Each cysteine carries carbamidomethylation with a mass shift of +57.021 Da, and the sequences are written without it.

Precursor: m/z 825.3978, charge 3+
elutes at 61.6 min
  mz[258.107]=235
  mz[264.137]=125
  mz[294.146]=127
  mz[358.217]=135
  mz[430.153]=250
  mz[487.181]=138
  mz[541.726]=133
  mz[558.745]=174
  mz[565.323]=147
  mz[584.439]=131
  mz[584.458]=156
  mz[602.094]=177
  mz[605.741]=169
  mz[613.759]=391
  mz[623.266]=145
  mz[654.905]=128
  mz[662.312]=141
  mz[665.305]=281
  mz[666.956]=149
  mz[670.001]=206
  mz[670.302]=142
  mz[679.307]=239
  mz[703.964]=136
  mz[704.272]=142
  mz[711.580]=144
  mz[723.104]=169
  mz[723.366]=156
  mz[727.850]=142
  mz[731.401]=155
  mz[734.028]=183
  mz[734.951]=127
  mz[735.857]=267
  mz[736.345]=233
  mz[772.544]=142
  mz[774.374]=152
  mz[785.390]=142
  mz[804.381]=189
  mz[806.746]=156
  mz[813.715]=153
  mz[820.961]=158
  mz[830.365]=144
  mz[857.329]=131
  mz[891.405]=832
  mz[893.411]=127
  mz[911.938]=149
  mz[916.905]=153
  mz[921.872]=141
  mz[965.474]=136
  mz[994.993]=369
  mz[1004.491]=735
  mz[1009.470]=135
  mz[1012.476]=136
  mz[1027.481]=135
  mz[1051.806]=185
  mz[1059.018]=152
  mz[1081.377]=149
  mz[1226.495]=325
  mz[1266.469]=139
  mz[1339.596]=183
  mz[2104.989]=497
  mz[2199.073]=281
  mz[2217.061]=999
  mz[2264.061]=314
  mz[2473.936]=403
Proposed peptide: EQLSSVTHSCDLLLSNDEAEVK (strong)
Elemental formula: C102H168N28O41S; Share of listed intensity explained: 36%; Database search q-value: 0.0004; From protein: Apolipoprotein B (APOB, A0A673Z788); Order not fixed by the main ion series: E1-Q2, L3-S5, V6-L12, N16-K22
What each peak is:
2217.06: y20
891.41: y8
1004.49: y9
613.76: b11-H2O 2+
1226.50: b11-H2O
2199.07: y20-H2O
735.86: b13 2+
679.31: b12 2+
258.11: b2
804.38: y7
1339.60: b12-H2O
670.30: b12-H2O 2+
965.47: y17 2+

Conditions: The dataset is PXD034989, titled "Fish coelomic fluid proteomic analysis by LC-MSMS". Digestion protease: trypsin. Mass spectrometer used: timsTOF Pro.